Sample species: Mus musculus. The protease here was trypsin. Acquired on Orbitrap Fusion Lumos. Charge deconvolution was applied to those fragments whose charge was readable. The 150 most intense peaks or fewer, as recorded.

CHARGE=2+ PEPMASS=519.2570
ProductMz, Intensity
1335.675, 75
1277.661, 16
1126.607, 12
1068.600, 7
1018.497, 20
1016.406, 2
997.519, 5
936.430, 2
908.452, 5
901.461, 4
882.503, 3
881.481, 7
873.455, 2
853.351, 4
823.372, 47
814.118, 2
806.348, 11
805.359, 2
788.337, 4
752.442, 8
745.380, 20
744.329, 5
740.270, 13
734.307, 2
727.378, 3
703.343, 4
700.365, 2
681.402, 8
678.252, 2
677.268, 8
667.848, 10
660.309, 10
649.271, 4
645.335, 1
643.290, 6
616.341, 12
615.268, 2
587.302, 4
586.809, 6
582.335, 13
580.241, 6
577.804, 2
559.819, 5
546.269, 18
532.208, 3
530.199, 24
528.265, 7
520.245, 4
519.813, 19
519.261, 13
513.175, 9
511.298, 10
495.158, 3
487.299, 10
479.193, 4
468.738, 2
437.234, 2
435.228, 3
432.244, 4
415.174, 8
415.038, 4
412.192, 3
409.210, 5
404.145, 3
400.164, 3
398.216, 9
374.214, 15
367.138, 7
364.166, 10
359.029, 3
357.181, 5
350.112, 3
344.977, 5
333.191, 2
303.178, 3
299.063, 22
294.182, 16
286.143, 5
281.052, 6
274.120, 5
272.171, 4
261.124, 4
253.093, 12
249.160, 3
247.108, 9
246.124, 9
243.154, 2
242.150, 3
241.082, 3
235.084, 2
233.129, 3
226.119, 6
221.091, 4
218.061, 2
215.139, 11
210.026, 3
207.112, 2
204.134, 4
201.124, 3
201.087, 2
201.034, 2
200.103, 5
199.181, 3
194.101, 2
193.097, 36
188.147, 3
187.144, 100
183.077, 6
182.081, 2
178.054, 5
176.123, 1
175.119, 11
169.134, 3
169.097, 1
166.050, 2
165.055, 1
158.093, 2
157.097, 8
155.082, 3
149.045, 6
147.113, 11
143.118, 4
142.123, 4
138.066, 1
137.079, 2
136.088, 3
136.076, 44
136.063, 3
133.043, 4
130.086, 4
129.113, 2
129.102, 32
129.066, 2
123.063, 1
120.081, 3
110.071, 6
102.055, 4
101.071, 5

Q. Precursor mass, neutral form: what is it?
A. M = (m/z − 1.00728) × 2 = 1036.499 Da.

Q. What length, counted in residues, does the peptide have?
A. Residues: 8.

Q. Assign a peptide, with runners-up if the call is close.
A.
#1 TIYNHDFK | confident, 99%

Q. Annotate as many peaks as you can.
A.
a2 187.14
y6 823.37
imm(Y) 136.08
y1-H2O 129.10
YNHD internal 530.20
y4 546.27
y2 294.18
precursor++ 519.26
b2 215.14
y6-NH3 806.35
y1 147.11
y5 660.31
YNH internal 415.17
NHD internal 367.14
y5-NH3 643.29
imm(H) 110.07
b6 744.33
y3 409.21
y1-NH3 130.09
HDF internal 400.16
a2 M+1 188.15
y6++ 412.19
imm(F) 120.08
y6-H2O 805.36
imm(Y) M+1 137.08
y7++ 468.74

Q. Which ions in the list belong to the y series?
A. y1, y2, y3, y4, y5, y6 and y7.